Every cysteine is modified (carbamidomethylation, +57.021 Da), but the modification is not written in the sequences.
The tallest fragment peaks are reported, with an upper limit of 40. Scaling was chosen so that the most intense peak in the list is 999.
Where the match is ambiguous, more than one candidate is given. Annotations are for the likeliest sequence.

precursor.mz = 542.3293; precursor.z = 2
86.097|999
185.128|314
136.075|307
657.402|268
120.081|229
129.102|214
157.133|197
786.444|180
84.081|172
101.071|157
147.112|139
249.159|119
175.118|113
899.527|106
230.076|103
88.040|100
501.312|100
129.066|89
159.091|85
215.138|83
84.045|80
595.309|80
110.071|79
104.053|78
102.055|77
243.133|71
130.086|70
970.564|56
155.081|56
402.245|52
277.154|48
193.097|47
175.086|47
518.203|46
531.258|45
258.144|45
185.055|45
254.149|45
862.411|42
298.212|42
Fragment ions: y1 +R 175.118; y3 +VQ 402.245; y4 +V 501.312; y6 +GV 657.402; y7 +E 786.444; y8 +L 899.527; y9 +A 970.564; b2 +IA 185.128; b3 +L 298.212; a2 157.133; int LE-28 215.138; int LE 243.133; immonium E-18 84.045; immonium L/I 86.097; immonium Q 101.071; immonium E 102.055
Possible sequences:
1) IALEGVVVQR: 99%
Mass error: -0.7 ppm
Intensity explained: 55%
Protein: General transcription factor IIF subunit 2 (GTF2F2, A0A671Y1D5)
Taxon: Sparus aurata
Precursor neutral mass: 1082.644 Da
Residues whose order the peaks leave open: G5-V6, V8-Q9

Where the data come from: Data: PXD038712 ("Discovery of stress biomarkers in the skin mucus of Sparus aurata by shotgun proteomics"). Sample organism: Sparus aurata. Recorded for this sample: material: skin mucus; treatment: hypoxia. Protease used: trypsin. What were the spectra measured on? Q Exactive.